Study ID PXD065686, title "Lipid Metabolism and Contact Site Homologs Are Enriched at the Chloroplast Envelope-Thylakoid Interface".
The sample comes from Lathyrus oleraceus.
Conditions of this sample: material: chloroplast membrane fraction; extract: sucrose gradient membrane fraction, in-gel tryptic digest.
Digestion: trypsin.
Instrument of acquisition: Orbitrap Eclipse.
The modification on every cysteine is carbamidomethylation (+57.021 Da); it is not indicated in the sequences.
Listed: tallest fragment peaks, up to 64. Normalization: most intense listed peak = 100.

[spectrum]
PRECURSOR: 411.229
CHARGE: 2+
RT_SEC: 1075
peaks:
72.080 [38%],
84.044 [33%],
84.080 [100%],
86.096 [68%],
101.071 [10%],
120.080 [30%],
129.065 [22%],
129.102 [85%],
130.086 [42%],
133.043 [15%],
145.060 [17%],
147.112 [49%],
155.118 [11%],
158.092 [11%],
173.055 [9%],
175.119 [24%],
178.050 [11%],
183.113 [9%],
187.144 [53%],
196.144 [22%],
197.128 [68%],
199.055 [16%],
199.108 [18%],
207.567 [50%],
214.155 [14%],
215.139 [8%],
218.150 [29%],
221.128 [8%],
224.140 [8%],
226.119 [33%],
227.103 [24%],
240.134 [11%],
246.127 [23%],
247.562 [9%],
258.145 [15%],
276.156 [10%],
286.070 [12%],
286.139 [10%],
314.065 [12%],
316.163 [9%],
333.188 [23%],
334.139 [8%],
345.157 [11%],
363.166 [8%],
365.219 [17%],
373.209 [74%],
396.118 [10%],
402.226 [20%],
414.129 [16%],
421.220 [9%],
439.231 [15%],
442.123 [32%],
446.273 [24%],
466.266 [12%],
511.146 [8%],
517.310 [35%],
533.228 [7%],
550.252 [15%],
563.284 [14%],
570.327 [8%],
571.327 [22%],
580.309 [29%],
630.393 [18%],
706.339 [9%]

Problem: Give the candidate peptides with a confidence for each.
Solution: QINTFAK (99%)

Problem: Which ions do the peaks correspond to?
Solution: 84.044 is imm(Q-NH3), 84.080 is imm(K-NH3), 86.096 is imm(L/I), 101.071 is a1, 120.080 is imm(F), 129.102 is y1-H2O, 130.086 is y1-NH3, 147.112 is y1, 214.155 is a2, 218.150 is y2, 224.140 is b2-H2O, 345.157 is int(NTF-H2O), 363.166 is int(NTF), 365.219 is y3, 402.226 is precursor-H2O^2, 439.231 is b4-H2O, 466.266 is y4, 563.284 is y5-NH3, 580.309 is y5

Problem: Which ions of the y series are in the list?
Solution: y1, y2, y3, y4 and y5.

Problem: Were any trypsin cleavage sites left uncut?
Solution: Zero missed sites.

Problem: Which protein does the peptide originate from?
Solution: dihydrolipoyllysine-residue succinyltransferase (KIW84_020321, A0A9D4Y522, Pisum sativum), residues 351 to 357.

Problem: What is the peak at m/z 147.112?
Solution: At m/z 147.112: y1, corresponding to the last residue (K), charge 1+.